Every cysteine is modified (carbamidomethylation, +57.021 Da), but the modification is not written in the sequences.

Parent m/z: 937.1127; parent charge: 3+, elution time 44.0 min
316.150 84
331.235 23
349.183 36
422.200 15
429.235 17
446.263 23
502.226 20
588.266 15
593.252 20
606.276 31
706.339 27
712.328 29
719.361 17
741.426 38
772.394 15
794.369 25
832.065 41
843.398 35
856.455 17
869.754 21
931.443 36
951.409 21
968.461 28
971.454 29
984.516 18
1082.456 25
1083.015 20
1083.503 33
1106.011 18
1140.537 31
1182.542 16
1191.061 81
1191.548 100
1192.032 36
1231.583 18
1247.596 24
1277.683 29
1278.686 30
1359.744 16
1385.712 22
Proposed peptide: SDIITDTQHEQSLEQIQHLEDSSR (90%)
Modifications: none | Calculated mass: 2808.3162 Da | Precursor error: +0.0 ppm | Explained intensity: 45% | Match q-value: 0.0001 | Organism: Psylliodes chrysocephalus | Residues whose order the peaks leave open: S1-D2, T5-D6, T7-Q8, H9-I16, E20-D21, S22-R24
Ions assigned:
  349.183 y3
  593.252 y5
  706.339 y6
  843.398 y7
  422.200 y7++
  971.454 y8
  968.461 y16++
  1083.015 y18++
  1191.061 y20++
  1247.596 y21++
  832.065 y21+++
  869.754 y22+++
  316.150 b3
  429.235 b4
  1182.542 y20-NH3++
  931.443 precursor-NH3+++

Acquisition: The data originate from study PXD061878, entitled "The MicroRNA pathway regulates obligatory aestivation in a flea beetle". Taxonomy: Psylliodes chrysocephalus. Experimental condition: material: whole body, adult females (pool of 4). Proteolytic enzyme: trypsin. Mass spectrometer Q Exactive, fragmentation HCD.